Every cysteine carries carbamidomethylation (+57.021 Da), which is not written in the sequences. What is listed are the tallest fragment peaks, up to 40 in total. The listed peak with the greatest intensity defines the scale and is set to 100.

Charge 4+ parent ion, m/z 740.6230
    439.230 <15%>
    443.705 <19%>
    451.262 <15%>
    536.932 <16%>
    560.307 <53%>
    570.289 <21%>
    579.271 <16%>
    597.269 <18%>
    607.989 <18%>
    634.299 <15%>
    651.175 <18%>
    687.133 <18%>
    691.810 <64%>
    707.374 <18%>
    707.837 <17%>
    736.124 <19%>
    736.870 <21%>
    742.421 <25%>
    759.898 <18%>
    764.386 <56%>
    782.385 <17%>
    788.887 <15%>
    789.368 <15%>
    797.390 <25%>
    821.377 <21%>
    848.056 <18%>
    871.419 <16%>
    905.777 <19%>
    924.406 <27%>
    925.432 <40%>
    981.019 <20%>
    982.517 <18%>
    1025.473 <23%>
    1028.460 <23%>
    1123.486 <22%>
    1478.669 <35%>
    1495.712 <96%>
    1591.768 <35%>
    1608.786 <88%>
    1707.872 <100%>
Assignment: EVTHEATAKDEGNIIVINTCGFIDNAK
Reliability: fairly high
Chemical formula: C126H203N35O45S
Monoisotopic mass: 2958.4393 Da
Cleavages seen: 9 of 26
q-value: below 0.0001
Annotated peaks:
* 536.932 = b15³⁺
* 560.307 = y5
* 597.269 = b11-H2O²⁺
* 691.810 = b13²⁺
* 707.374 = y6
* 736.124 = p-H2O⁴⁺
* 764.386 = y7
* 821.377 = b8-H2O
* 924.406 = y8
* 1025.473 = y9
* 1478.669 = b14-NH3
* 1495.712 = b14
* 1591.768 = b15-NH3
* 1608.786 = b15
* 1707.872 = b16

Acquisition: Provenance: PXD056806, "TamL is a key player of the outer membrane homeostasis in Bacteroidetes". Derived from Flavobacterium johnsoniae. Sample details: medium: CYE medium. Protease for the digest: trypsin. Instrument = timsTOF Pro.